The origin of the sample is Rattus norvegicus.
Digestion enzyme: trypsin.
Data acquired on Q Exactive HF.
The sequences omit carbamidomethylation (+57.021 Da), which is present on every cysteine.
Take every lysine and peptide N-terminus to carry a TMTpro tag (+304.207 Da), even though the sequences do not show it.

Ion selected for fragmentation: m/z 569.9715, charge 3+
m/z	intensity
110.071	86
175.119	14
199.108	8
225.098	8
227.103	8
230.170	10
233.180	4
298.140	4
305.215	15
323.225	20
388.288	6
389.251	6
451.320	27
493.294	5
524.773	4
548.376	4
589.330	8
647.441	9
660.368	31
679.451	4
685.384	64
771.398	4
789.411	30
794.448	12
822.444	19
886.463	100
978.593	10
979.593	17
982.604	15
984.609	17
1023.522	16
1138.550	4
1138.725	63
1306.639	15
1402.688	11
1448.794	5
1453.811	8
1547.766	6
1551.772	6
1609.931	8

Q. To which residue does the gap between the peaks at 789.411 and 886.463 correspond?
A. Observed difference: 97.052. Matching residue: proline (P). Residue mass: 97.053.

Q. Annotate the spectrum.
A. {"175.119": "y1", "389.251": "y3", "589.330": "y5", "660.368": "y6", "789.411": "y7", "886.463": "y8", "1023.522": "y9", "1138.550": "y10", "1306.639": "y12", "685.384": "b4", "822.444": "b5", "524.773": "b7²⁺", "771.398": "y7-H2O", "1402.688": "b11-H2O", "794.448": "a5", "199.108": "PE-CO internal", "227.103": "PE internal", "298.140": "PEA internal", "110.071": "imm. H", "305.215": "intact tag"}

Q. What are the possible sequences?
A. {"PPADHPEAAETLR": "very high"}

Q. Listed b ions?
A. b4, b5 and b7.